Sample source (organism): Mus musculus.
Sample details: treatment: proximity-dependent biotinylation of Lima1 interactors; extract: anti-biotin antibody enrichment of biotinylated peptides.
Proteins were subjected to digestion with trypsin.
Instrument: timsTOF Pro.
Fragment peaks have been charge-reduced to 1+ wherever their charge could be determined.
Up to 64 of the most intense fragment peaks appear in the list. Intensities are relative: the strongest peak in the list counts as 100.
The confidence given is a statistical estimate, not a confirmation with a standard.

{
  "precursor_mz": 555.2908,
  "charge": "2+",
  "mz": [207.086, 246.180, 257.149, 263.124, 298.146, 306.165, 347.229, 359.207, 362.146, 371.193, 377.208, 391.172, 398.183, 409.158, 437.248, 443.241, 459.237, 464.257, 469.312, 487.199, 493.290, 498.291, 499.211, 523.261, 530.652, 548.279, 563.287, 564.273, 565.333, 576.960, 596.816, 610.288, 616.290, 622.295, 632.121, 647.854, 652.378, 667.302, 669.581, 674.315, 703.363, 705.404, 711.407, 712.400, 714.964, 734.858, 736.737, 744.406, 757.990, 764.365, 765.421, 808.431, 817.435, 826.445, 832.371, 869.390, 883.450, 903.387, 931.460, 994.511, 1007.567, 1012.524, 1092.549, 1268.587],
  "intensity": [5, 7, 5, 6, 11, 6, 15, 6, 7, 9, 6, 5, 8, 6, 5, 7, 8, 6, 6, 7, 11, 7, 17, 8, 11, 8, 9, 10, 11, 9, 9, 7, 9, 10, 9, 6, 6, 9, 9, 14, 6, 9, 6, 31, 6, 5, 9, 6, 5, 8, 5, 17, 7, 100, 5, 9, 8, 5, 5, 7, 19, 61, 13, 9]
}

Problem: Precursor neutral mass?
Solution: By the relation M = (m/z − 1.00728) × 2, M is 1108.567 Da.

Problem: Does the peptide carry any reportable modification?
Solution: No modification to report.

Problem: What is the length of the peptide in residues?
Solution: 9 residues in total.

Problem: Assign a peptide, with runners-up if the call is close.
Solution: PWNFAFTVK (secure, 99%)

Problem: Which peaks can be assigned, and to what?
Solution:
m/z 246.180: y2
m/z 347.229: y3
m/z 398.183: b3
m/z 565.333: y5
m/z 616.290: b5
m/z 712.400: y6
m/z 808.431: y7-H2O
m/z 826.445: y7
m/z 994.511: y8-H2O
m/z 1012.524: y8

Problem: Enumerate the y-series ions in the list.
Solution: y2, y3, y5, y6, y7 and y8.

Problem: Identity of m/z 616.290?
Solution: m/z 616.290, ion b5, the first 5 residues (PWNFA), charge 1+.

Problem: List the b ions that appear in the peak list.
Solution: b3 and b5.